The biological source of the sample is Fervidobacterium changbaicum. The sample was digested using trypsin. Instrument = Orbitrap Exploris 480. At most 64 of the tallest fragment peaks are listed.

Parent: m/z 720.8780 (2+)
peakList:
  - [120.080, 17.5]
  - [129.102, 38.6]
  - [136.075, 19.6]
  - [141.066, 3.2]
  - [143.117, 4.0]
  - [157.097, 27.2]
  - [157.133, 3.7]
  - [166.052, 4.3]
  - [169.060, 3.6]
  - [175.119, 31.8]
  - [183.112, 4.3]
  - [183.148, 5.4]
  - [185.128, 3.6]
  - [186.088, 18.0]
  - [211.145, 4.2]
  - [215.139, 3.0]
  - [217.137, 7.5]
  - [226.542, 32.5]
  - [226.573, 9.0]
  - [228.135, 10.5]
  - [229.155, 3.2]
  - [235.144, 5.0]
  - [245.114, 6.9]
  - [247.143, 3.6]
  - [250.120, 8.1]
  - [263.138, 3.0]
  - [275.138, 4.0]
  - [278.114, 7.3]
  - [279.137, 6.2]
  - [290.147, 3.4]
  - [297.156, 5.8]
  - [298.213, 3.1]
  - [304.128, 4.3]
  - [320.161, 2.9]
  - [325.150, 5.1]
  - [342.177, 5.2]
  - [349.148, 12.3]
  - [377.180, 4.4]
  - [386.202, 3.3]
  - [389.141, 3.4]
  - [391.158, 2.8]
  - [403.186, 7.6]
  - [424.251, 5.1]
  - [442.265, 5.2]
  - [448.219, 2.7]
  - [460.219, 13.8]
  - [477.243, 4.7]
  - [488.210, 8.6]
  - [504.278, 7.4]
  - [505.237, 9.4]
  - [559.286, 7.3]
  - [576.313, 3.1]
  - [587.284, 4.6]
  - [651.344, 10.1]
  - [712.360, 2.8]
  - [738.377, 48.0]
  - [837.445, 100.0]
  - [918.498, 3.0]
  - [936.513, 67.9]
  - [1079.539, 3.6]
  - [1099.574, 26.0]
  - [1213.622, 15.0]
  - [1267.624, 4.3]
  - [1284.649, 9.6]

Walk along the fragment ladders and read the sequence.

The 2+ precursor at m/z 720.8780 corresponds to a neutral mass of 1439.741 Da.

y ladder (C-terminus first), start = water + proton (19.018):
y1 175.119: +156.101 = R
y2 290.147: +115.028 = D
y4 504.278: +214.131 = perhaps L/I + T (order unknown)
y5 651.344: +147.066 = F
y6 738.377: +87.033 = S
y7 837.445: +99.068 = V
y8 936.513: +99.068 = V
y9 1099.574: +163.061 = Y
y10 1213.622: +114.048 = N
y11 1284.649: +71.027 = A
What is left from the last y ion to MH+: 156.10 = perhaps R, or G + V (order unknown)

The b ions, taken from the N-terminus, build up from a proton (1.007):
b(n) 157.097: +156.090 = perhaps R, or G + V (order unknown)
b(n) 228.135: +71.038 = A
b(n) 342.177: +114.042 = N
b(n) 505.237: +163.060 = Y

Reading, N- to C-terminus: <gap 156.090>ANYVVSF<gap 214.131>DR (unresolved stretches are given as masses).

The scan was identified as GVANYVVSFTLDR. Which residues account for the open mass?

- GV: calculated 156.090, observed 156.090
- TL: calculated 214.132, observed 214.131
Peptide mass: 1439.741 Da (calculated).

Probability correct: 99%
Matched peaks:
  837.45 y7
  936.51 y8
  738.38 y6
  129.10 a2
  175.12 y1
  157.10 b2
  1099.57 y9
  136.08 Y immonium
  186.09 internal AN
  120.08 F immonium
  1213.62 y10
  349.15 internal ANY
  228.14 b3
  651.34 y5
  1284.65 y11
  505.24 b5
  488.21 b5-NH3
  250.12 internal NY-CO
  504.28 y4
  278.11 internal NY
  342.18 b4
  325.15 b4-NH3
  235.14 internal YV-CO
  477.24 a5
  587.28 b6-NH3
  377.18 internal NYV
  1267.62 y11-NH3
  290.15 y2
  386.20 y3-NH3
  918.50 y8-H2O
  215.14 internal TL
  263.14 internal YV
  712.36 parent-NH3++
  448.22 internal VANY